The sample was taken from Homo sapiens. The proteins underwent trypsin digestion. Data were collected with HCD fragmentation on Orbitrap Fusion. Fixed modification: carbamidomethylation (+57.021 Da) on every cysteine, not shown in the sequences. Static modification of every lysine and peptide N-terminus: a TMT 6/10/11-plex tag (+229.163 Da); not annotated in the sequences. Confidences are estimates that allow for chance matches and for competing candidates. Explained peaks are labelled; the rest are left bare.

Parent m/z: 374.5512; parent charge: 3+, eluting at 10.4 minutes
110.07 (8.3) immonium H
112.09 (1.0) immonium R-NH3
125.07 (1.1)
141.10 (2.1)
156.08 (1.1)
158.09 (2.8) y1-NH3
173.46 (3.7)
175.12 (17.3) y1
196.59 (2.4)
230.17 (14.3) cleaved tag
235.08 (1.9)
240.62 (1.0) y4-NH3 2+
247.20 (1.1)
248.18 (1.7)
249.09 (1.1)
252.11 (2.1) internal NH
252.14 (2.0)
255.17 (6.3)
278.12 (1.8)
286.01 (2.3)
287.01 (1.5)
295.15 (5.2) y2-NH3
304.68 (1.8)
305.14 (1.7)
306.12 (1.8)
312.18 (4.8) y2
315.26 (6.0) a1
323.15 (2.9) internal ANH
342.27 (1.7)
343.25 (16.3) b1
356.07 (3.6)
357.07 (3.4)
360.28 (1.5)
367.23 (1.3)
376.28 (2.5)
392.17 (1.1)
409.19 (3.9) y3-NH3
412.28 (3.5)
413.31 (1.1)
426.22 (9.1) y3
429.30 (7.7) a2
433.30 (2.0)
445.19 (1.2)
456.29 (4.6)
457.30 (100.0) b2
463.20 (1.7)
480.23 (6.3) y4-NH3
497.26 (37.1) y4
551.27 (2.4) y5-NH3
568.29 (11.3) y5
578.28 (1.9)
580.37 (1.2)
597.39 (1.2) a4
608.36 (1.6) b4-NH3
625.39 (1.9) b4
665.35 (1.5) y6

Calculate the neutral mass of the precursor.
Using (m/z − 1.00728) × 3, the mass is 1120.632 Da.

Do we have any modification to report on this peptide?
None.

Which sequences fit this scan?
LNPAANHR (prob. 0.99)

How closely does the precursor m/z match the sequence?
The computed m/z is 374.5508; the error is therefore +1.2 ppm.

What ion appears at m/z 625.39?
m/z 625.39, ion b4, the first 4 residues (LNPA), charge 1+.